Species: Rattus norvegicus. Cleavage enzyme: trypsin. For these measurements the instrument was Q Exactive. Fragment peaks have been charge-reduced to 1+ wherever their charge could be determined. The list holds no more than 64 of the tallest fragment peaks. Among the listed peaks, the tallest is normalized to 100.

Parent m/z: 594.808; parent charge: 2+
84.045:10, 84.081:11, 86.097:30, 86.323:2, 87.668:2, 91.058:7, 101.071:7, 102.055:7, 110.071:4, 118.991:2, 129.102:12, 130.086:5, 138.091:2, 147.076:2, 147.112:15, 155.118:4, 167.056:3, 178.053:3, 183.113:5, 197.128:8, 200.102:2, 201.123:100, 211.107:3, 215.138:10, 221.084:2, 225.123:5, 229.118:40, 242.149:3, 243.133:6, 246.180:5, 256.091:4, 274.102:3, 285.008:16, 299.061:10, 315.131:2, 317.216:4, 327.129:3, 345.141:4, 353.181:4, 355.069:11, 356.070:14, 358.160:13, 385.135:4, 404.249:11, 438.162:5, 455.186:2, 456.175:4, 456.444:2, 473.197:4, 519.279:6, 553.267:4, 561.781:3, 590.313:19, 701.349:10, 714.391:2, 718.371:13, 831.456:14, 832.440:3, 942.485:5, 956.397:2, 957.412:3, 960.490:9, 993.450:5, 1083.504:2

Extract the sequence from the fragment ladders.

At charge 2+, a precursor m/z of 594.808 gives a neutral mass of 1187.601 Da.

y series from the C-terminal end, starting value H2O + H+ (19.018):
y1 147.112: +128.094 = K
y2 246.180: +99.068 = V
y3 317.216: +71.036 = A
y4 404.249: +87.033 = S
y5 519.279: +115.030 = D
y6 590.313: +71.034 = A
y7 718.371: +128.058 = Q
y8 831.456: +113.085 = L/I
y9 960.490: +129.034 = E
How far from the last y ion to MH+? 228.12 = a gap that fits D + L/I, or E + V (order open)

Reading from the N-terminal end, the b series starts at a proton (1.007):
b2 229.118: +228.111 = a gap that fits D + L/I, or E + V, or M + P (order open)
b3 358.160: +129.042 = E

Putting the steps together: <gap 228.111>ELQADSAVK. This is not a full sequence. Leu and Ile weigh the same, so both are written L.

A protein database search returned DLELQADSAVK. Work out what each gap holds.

The gap of 228.111 is DL, calculated 228.111.
Its calculated mass is 1187.603 Da, and the precursor gives 1187.601.

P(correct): 99%
Annotated peaks: 147.112 (y1), 246.180 (y2), 317.216 (y3), 404.249 (y4), 519.279 (y5), 590.313 (y6), 718.371 (y7), 831.456 (y8), 960.490 (y9), 229.118 (b2), 358.160 (b3), 129.102 (y1-H2O), 130.086 (y1-NH3), 701.349 (y7-NH3), 942.485 (y9-H2O), 211.107 (b2-H2O), 201.123 (a2), 200.102 (internal QA), 215.138 (internal LE-CO), 225.123 (internal LE-H2O), 242.149 (internal LQ), 243.133 (internal LE), 256.091 (internal ADS-H2O), 274.102 (internal ADS), 315.131 (internal QAD), 345.141 (internal ADSA), 84.045 (immonium E-H2O), 84.081 (immonium K-NH3), 86.097 (immonium L/I), 101.071 (immonium Q), 102.055 (immonium E)